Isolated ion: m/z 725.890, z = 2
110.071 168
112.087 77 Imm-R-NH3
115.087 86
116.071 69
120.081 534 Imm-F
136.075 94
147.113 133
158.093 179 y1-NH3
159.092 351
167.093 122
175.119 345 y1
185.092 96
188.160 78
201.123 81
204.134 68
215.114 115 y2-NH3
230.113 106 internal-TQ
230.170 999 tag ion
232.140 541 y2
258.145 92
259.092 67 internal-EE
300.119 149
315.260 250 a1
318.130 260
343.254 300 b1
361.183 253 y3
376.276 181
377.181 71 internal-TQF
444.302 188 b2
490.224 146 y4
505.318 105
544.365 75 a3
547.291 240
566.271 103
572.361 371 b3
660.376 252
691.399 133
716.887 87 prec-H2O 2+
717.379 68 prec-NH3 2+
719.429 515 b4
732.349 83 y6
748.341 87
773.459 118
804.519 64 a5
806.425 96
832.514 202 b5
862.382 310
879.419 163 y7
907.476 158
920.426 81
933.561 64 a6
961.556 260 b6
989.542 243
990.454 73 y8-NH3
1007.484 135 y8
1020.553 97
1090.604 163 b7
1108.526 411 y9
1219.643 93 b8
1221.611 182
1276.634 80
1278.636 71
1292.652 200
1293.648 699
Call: [TMT6plex]-LTQFLEEEGR
Probability: 0.99
Formula: C61[13C]4H104N15[15N]O21
Calculated monoisotopic mass: 1449.7666 Da
Bonds covered: 9 of 9
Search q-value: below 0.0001
From protein: Coiled-coil domain-containing protein 8 (CCDC8, Q9H0W5)
Measured neutral mass: 1449.765 Da
Order not fixed by the main ion series: none

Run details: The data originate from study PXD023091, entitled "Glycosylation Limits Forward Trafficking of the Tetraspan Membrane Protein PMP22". The specimen is from Homo sapiens. Sample conditions: strain: HEK293; material: cell lysate; treatment: anti-myc co-immunoprecipitation (PMP22 bait); extract: anti-myc immunoprecipitate; method: TMT 6-plex, MudPIT LC-MS/MS. Proteins were proteolysed with trypsin. The technique used to fragment the peptides was HCD.